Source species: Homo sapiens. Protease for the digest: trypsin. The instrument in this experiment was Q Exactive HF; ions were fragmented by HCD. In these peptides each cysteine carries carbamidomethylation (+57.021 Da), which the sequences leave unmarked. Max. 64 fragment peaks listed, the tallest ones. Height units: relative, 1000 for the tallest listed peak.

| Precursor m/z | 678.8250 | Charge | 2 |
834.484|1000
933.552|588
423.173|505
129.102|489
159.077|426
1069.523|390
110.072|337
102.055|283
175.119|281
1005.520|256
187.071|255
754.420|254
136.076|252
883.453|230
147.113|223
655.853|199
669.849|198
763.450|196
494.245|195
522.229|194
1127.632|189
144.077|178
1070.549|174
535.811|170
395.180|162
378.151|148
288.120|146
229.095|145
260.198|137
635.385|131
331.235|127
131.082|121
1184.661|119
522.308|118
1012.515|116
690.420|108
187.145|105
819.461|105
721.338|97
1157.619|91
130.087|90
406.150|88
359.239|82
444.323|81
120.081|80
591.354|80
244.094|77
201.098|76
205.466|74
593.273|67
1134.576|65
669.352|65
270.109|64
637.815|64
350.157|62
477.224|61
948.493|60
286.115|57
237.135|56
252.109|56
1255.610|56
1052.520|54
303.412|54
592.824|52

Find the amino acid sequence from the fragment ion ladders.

Since the precursor at m/z 678.8250 has charge 2+, its neutral mass is 1355.635 Da.

The y series is read from the C-terminus and starts from water plus a proton (19.018):
y1 147.113: +128.095 = K
y2 260.198: +113.085 = L/I
y3 331.235: +71.037 = A
y4 444.323: +113.088 = L/I
y5 591.354: +147.031 = M(+15.99)
y6 754.420: +163.066 = Y
y7 883.453: +129.033 = E
y8 1012.515: +129.062 = E
y9 1069.523: +57.008 = G
MH+ - last y ion: 287.12 = tentatively T + W, order unknown

b series, N-terminal end first, starting from the mass of a proton (1.007):
b2 159.077: +158.070 = tentatively A + S, or G + T, order unknown
b3 288.120: +129.043 = E

Result: (158.070 Da)EGEEYM(ox)LALK, incomplete where a mass is shown. Each L may be isoleucine.

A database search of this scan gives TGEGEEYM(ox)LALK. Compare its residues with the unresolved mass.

- TG: calculated 158.069, observed 158.070
The whole peptide comes to 1355.628 Da, against 1355.635 measured.

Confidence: firm
Fragment matches:
m/z 129.102: y1-H2O
m/z 159.077: b2
m/z 1069.523: y9
m/z 102.055: Imm-E
m/z 754.420: y6
m/z 136.076: Imm-Y
m/z 883.453: y7
m/z 147.113: y1
m/z 288.120: b3
m/z 260.198: y2
m/z 331.235: y3
m/z 131.082: a2
m/z 1012.515: y8
m/z 690.420: y6-CH4SO
m/z 819.461: y7-CH4SO
m/z 130.087: y1-NH3
m/z 444.323: y4
m/z 591.354: y5
m/z 244.094: int GEG
m/z 1134.576: y10-CH4SO
m/z 270.109: b3-H2O
m/z 1255.610: y11